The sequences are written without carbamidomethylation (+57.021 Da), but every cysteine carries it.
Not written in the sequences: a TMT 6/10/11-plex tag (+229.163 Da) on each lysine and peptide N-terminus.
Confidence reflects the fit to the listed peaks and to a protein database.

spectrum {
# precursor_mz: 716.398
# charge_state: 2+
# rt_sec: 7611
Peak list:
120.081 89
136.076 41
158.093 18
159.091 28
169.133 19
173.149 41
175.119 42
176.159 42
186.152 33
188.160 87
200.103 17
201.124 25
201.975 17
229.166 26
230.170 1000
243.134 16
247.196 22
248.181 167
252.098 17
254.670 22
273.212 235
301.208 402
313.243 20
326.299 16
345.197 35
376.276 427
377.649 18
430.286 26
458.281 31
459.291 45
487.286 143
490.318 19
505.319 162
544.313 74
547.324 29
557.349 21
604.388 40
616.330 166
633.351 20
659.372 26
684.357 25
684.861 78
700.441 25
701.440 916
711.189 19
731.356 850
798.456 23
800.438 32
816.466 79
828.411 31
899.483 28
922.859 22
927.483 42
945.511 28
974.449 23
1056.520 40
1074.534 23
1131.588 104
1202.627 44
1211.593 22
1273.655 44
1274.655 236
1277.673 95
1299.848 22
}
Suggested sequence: AWEDPVEK
How sure: 0.99
PTMs: only the fixed ones; Chemical formula: C60[13C]8H104N12[15N]2O19; Theoretical neutral mass: 1430.7811 Da; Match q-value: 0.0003; Organism: Homo sapiens; Observed mass: 1430.781 Da; Order not fixed by the main ion series: none
What each peak is: 159.091 = W immonium, 230.170 = cleaved tag, 273.212 = a1, 301.208 = b1, 376.276 = y1, 459.291 = a2, 487.286 = b2, 505.319 = y2, 604.388 = y3, 616.330 = b3, 701.440 = y4, 731.356 = b4, 798.456 = y5-H2O, 816.466 = y5, 828.411 = b5, 899.483 = a6, 927.483 = b6, 945.511 = y6, 1056.520 = b7, 1131.588 = y7

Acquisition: Biological source: Homo sapiens. Sample details: material: lung tissue; clinical group: never-smoker lung adenocarcinoma without EGFR or ALK alteration; extract: tryptic peptides, high-pH reversed-phase fraction, global proteome; fraction: 5. Enzyme: trypsin. Fragmentation: HCD; instrument: Q Exactive.